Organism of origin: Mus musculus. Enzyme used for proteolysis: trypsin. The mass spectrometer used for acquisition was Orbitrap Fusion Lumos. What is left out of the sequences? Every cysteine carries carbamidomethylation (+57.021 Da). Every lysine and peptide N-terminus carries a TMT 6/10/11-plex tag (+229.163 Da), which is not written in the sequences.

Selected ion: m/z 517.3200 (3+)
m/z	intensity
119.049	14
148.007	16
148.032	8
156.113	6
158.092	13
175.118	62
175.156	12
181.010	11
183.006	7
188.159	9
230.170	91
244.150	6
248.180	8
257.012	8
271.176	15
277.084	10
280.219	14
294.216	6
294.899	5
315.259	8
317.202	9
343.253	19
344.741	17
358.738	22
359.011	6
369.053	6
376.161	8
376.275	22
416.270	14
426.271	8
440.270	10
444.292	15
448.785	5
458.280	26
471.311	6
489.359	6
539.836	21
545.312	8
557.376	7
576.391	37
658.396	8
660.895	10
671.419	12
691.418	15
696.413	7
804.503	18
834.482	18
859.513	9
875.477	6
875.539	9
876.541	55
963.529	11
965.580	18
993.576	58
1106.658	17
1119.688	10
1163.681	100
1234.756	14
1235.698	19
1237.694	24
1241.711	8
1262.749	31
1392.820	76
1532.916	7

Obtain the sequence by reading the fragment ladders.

Precursor: m/z 517.3200; charge: 3+; neutral mass: 1548.938 Da.

The y series is read from the C-terminus and starts from water plus a proton (19.018):
y1 175.118: +156.100 = R
y(n) 444.292: +269.174 = a gap, perhaps L/I + R
y(n) 557.376: +113.084 = L/I
y(n) 671.419: +114.043 = N
y(n) 834.482: +163.063 = Y
y(n) 963.529: +129.047 = E
Remaining mass between the last y ion and MH+: 586.42 = K(+229.16) with the terminal +229.16

b series, reading in from the N-terminus, initial value a proton (1.007):
b(n) 993.576: +992.569 = an unresolved gap
b(n) 1106.658: +113.082 = L/I
b(n) 1163.681: +57.023 = G
b(n) 1262.749: +99.068 = V
From the final b ion to the whole peptide (MH+ minus water): 269.19 = a gap, perhaps L/I + R

Joining the ladders at b 1262.749 and y 175.118: 113.09 = L/I

Assigned peptide KEYNIGVLR, theoretical mass 1548.939 Da. These steps cannot tell L from I.

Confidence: 99%
Fragment assignments: 1163.681 [b6], 230.170 [cleaved tag], 175.118 [y1], 993.576 [b4], 1262.749 [b7], 358.738 [b2++], 965.580 [a4], 834.482 [y7], 1106.658 [b5], 444.292 [y4], 271.176 [y2-NH3], 1234.756 [a7], 158.092 [y1-NH3], 671.419 [y6], 963.529 [y8], 440.270 [b3++], 557.376 [y5], 294.216 [b1++]